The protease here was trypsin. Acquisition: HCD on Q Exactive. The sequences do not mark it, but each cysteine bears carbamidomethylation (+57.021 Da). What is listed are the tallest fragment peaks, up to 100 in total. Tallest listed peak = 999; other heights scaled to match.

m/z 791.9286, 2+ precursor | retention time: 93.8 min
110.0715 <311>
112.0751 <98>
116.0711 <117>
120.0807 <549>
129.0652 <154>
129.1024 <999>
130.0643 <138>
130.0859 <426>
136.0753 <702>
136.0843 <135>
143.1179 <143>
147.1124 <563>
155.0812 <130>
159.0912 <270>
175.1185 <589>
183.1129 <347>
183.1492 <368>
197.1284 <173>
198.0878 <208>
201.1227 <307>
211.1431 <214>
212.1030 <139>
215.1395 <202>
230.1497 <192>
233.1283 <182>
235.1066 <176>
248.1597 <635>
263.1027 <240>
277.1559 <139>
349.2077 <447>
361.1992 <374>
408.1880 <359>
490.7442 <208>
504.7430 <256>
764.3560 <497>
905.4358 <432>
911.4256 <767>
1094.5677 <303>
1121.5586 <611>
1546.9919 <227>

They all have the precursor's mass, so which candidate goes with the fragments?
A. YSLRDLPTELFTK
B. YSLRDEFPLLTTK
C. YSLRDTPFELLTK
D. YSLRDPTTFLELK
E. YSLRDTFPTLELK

(B)
Matched b and y ions stand at 2 for A, 7 for B, 3 for C, 1 for D and 2 for E.

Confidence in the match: 99%
Assigned peaks: y1 147.11, y2 248.16, y3 349.21, b6 764.36, b7 911.43, b8(2+) 504.74, b9 1121.56, y1-18 129.10, y1-17 130.09, y2-18 230.15, internal-SL-18 183.11, internal-PL-28 183.15, internal-LT-18 197.13, internal-SL 201.12, internal-PL 211.14, internal-LT 215.14, imm F 120.08, imm Y 136.08